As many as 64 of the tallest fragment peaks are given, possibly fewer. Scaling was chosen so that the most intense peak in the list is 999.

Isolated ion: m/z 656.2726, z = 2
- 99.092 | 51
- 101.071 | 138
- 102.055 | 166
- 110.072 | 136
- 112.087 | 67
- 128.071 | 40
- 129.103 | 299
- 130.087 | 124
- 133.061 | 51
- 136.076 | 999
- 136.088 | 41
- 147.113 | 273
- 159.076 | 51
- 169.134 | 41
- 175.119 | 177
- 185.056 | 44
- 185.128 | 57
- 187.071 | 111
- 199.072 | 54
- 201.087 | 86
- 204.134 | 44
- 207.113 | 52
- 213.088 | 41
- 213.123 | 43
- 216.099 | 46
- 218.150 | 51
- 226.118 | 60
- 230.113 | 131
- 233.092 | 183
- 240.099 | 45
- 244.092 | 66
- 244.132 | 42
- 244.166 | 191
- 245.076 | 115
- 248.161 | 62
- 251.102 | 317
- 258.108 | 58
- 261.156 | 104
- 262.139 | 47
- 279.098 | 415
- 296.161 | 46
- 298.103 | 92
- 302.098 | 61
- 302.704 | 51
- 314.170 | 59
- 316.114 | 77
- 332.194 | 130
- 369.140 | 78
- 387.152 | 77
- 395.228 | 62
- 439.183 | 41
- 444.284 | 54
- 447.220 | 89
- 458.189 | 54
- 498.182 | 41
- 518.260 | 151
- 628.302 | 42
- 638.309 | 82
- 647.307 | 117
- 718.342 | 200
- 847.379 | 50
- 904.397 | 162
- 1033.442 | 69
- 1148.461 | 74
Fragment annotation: 147.113 is y1 +K, 261.156 is y2 +N, 332.194 is y3 +A, 447.220 is y4 +D, 518.260 is y5 +A, 647.307 is y6 +E, 718.342 is y7 +A, 847.379 is y8 +E, 904.397 is y9 +G, 1033.442 is y10 +E, 1148.461 is y11 +D, 279.098 is b2 +YD, 129.103 is y1-H2O, 130.087 is y1-NH3, 244.132 is y2-NH3, 251.102 is a2, 159.076 is int. EG-CO, 187.071 is int. EG, 201.087 is int. EA, 240.099 is int. GEA-H2O, 245.076 is int. DE, 258.108 is int. GEA, 298.103 is int. EGE-H2O, 302.098 is int. DEG, 316.114 is int. EGE, 387.152 is int. EGEA, 102.055 is imm. E, 136.076 is imm. Y
First choice: YDEGEAEADANK - secure, 99%
Theoretical neutral mass: 1310.5263 Da
Mass error: +3.3 ppm
Intensity explained: 64%
Bond coverage: 11 of 11
Protein: RNA helicase (ddx-46, Q965K2)
Residues the ladder does not order: none

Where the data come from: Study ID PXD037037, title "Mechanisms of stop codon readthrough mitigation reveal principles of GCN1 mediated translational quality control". Organisms in this study: Caenorhabditis elegans and Homo sapiens. Proteolysis was carried out with trypsin. Note that the data were acquired on Q Exactive HF with HCD fragmentation.